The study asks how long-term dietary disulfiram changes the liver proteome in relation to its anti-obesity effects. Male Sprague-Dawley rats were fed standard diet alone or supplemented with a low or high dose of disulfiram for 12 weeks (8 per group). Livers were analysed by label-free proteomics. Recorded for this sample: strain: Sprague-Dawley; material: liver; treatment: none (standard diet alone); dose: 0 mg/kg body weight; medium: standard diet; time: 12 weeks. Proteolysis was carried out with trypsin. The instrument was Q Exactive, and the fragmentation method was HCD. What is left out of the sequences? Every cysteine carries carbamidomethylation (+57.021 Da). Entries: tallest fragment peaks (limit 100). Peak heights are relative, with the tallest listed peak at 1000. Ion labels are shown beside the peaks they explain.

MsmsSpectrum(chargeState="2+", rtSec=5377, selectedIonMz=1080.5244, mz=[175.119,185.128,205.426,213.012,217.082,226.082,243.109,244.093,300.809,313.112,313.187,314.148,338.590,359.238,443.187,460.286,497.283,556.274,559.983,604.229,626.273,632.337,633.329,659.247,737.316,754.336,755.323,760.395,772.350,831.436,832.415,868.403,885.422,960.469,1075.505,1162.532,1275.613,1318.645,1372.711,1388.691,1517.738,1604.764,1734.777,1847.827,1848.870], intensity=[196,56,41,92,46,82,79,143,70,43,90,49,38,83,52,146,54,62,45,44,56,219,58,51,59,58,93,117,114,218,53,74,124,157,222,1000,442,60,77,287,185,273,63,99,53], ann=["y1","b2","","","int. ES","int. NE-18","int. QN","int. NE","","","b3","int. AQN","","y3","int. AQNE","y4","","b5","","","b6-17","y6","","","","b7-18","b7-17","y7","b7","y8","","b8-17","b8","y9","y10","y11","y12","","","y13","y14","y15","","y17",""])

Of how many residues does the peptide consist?
Its length is 20 residues.

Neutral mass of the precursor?
2159.034 Da, found by subtracting 1.00728 from the m/z and multiplying the difference by 2.

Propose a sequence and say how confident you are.
IAQNESELISDEAQGDTALR (very strong)

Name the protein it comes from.
Unconventional myosin-VI (Myo6, A0A8I6ACM8), residues 1016 to 1035 (not unique: other genes encoding it, 1).

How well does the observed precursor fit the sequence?
The error is 0.0 ppm, given a calculated m/z of 1080.5244.